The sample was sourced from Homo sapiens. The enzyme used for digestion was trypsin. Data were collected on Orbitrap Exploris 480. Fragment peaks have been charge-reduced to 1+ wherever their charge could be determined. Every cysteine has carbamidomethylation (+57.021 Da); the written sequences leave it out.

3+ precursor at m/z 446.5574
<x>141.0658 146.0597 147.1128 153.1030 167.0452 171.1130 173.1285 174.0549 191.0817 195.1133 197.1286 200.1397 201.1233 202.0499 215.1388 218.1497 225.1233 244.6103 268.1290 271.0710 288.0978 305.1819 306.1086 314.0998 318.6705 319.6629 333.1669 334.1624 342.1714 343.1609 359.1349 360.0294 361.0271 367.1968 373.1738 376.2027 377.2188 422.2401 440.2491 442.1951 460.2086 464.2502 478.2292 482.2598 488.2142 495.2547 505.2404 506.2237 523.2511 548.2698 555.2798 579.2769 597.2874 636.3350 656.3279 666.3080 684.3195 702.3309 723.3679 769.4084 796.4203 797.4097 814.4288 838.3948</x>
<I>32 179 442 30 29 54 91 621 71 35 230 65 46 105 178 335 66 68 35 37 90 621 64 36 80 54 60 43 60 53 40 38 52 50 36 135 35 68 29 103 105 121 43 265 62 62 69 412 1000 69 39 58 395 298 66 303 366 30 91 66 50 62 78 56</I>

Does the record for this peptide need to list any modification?
Yes. What should be reported: dioxidation on W8.

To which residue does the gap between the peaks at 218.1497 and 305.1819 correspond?
They sit 87.0322 apart, and that matches serine (S) (residue mass 87.0320).

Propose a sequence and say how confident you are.
ELKEDSLW(diox)SAK
Estimated confidence: 0.90

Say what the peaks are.
147.1128 is y1+; 200.1397 is y2-H2O+; 201.1233 is y2-NH3+; 215.1388 is a2+; 218.1497 is y2+; 225.1233 is b2-H2O+; 288.0978 is int(W(diox)S-H2O); 305.1819 is y3+; 306.1086 is int(W(diox)S); 318.6705 is y5++; 373.1738 is int(KED); 482.2598 is b4-H2O+; 505.2404 is y4-H2O+; 506.2237 is y4-NH3+; 523.2511 is y4+; 548.2698 is y9++; 597.2874 is b5-H2O+; 636.3350 is y5+; 684.3195 is b6-H2O+; 702.3309 is b6+; 723.3679 is y6+; 797.4097 is b7-H2O+; 838.3948 is y7+